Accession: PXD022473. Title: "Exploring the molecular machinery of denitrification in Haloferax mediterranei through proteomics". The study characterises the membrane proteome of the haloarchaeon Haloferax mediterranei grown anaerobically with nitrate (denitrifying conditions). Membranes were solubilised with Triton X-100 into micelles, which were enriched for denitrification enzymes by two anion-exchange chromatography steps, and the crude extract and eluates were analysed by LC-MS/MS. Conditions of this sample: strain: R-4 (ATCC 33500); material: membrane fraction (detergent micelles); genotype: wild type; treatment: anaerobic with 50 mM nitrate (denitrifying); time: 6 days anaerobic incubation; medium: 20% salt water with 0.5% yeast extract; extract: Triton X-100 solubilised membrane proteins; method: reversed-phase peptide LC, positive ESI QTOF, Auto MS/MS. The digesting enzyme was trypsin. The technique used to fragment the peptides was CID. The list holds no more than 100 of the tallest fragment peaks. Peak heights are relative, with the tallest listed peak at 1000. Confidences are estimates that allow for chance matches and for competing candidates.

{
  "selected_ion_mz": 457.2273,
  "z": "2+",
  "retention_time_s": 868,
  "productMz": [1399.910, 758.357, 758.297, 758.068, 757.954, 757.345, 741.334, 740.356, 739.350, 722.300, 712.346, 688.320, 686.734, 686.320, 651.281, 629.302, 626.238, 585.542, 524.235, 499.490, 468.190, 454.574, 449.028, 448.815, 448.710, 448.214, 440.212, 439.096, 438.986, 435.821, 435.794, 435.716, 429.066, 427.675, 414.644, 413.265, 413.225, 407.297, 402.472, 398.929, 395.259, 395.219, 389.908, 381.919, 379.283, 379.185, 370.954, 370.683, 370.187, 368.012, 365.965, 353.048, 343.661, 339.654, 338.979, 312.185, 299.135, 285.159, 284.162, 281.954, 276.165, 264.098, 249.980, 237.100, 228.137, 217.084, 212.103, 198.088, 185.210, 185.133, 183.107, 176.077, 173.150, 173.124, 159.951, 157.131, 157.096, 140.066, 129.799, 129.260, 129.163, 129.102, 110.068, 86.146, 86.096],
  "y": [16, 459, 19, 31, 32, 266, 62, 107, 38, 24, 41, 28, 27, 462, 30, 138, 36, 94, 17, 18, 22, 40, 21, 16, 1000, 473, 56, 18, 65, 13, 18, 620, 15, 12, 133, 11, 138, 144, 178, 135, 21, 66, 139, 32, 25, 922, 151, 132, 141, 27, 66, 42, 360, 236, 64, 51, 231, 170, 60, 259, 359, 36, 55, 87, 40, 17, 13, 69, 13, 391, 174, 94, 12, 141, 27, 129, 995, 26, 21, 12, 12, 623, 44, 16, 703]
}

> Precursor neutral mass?
With 1.00728 as the proton mass, (m/z − 1.00728) × 2 = 912.440 Da.

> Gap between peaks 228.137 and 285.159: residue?
The step is 57.022; glycine (G) has residue mass 57.021 and matches it.

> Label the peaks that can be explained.
86.096	immonium L/I
129.102	a1
157.096	b1
217.084	int(SE)
228.137	b2
276.165	y2
285.159	b3
343.661	y6^2
379.185	y7^2
395.219	y3-18
413.225	y3
448.214	prec-18^2
448.710	prec-17^2
629.302	y5
686.320	y6
739.350	b7
757.345	y7

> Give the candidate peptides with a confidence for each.
[Carbamyl]-LAGSEHTR [0.90]

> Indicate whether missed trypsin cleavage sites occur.
No missed cleavages.

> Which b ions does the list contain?
b1, b2, b3 and b7.